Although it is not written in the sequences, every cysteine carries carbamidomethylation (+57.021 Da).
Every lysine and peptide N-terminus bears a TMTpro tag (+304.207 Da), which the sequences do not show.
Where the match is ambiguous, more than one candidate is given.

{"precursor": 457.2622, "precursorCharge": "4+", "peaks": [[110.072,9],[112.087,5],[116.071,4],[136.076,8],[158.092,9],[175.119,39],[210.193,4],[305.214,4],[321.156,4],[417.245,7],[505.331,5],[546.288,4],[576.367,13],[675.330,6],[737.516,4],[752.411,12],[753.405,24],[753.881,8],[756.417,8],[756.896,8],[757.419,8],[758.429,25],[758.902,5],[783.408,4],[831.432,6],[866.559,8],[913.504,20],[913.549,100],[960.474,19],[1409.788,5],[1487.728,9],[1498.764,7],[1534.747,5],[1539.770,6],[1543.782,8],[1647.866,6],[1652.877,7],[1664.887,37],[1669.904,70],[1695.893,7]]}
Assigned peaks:
ion	m/z
y1	175.119
y3	417.245
y4	546.288
y5	675.330
y6	831.432
y7	960.474
b1	737.516
b2	866.559
b6	1409.788
y1-NH3	158.092
R-NH3 immonium	112.087
intact tag	305.214
Shortlist:
1) KEEREEIER (prob. 99%)
Elemental formula: C65[13C]14H134N18[15N]4O26; Calculated mass: 1825.0191 Da; Explained intensity: 21%; Bonds covered: 7 of 8; Protein: LIM domain only protein 7 isoform X3 (LMO7, A0A9F5IFL9); Taxon: Python bivittatus; Measured neutral mass: 1825.020 Da

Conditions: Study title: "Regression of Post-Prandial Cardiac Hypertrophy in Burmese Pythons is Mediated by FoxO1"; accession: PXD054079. Biological source: Python bivittatus. Conditions of this sample: material: heart ventricle tissue; mixed: pooled feeding timepoints (TMT multiplex). Digest: trypsin. Acquired on Q Exactive HF-X. Multiply charged fragments may be listed at their singly charged m/z, since the data were charge-deconvoluted.